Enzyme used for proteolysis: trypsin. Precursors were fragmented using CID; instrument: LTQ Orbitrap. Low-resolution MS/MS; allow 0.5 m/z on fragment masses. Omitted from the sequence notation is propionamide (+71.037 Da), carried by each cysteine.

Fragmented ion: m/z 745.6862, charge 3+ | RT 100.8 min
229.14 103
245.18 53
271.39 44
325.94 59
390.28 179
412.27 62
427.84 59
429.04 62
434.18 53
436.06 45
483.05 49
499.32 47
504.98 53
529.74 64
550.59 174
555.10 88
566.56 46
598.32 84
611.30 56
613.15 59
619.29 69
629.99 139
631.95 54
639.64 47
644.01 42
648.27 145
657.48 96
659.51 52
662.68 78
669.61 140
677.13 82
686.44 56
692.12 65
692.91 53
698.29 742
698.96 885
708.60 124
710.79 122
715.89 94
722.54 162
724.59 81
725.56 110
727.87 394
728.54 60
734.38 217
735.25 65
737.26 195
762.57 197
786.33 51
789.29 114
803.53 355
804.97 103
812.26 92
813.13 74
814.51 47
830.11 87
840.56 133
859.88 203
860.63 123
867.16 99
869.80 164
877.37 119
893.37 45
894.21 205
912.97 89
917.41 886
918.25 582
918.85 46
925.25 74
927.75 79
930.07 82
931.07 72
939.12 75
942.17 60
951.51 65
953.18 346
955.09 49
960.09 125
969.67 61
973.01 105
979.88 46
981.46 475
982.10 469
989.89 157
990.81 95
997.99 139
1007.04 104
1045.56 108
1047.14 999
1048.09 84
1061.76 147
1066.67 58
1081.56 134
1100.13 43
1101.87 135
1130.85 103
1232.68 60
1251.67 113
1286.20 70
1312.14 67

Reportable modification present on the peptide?
No, none.

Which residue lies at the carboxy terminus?
R, that is, arginine.

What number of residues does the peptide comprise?
A total of 22 residues.

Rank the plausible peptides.
AAMGADLDAVVAAASKCNDNTR, 99%

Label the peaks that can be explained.
390.28 -> y3, 611.30 -> y11 2+, 619.29 -> y5, 698.29 -> y20 3+, 710.79 -> y13 2+, 803.53 -> y15 2+, 859.88 -> y16 2+, 917.41 -> y17 2+, 953.18 -> y18 2+, 981.46 -> y19 2+, 1047.14 -> y20 2+

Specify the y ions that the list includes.
y3, y5, y11, y13, y15, y16, y17, y18, y19 and y20.

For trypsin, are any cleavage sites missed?
The sequence shows 1: after K16.